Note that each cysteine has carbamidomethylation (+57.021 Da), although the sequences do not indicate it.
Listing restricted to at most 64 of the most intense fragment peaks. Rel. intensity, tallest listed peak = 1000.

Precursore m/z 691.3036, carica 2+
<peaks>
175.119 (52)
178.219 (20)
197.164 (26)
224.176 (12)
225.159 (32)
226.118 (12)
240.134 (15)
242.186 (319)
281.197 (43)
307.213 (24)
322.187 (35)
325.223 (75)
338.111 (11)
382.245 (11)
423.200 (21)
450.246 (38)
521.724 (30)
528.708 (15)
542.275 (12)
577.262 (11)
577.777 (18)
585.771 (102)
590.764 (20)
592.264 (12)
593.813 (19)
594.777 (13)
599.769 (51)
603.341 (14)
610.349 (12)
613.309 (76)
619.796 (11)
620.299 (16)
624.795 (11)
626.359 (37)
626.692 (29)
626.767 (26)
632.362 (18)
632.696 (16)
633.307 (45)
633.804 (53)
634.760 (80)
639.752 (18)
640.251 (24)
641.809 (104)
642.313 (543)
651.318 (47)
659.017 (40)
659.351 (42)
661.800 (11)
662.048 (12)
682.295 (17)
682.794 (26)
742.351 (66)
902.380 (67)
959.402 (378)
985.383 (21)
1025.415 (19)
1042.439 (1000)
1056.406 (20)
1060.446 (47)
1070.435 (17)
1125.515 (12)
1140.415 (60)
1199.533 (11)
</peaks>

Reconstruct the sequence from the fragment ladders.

The precursor has m/z 691.3036 and charge 2+, which gives a neutral mass of 1380.593 Da.

Start at 19.018 (water plus a proton) and follow the y series from the C-terminus:
y1 175.119: +156.101 = R
y2 322.187: +147.068 = F
y3 450.246: +128.059 = Q
y4 613.309: +163.063 = Y
y5 742.351: +129.042 = E
y6 902.380: +160.029 = C(+57.02)
y7 959.402: +57.022 = G
y8 1140.415: +181.013 = T(+79.97)
Between the last y ion and the whole peptide (MH+): 241.18 = a gap, perhaps K + L/I

The b ions, taken from the N-terminus, build up from a proton (1.007):
b2 242.186: +241.179 = a gap, perhaps K + L/I
b3 423.200: +181.014 = T(+79.97)
b5 640.251: +217.051 = a gap, perhaps C(+57.02) + G

What the steps support is <241.179>T[+79.9663]GCEYQFR; they leave the rest open.

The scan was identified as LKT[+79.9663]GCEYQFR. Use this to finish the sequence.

The gap of 241.179 is LK, calculated 241.179.
The peptide's calculated mass is 1380.590 Da.

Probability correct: 99%
Assigned peaks: 175.119 y1; 224.176 b2-H2O; 225.159 b2-NH3; 242.186 b2; 322.187 y2; 325.223 b3-H3PO4; 382.245 b4-H3PO4; 423.200 b3; 450.246 y3; 542.275 b5-H3PO4; 585.771 y9-H3PO4^2; 613.309 y4; 634.760 y9^2; 640.251 b5; 642.313 p-H3PO4^2; 682.295 p-H2O^2; 682.794 p-NH3^2; 742.351 y5; 902.380 y6; 959.402 y7; 1140.415 y8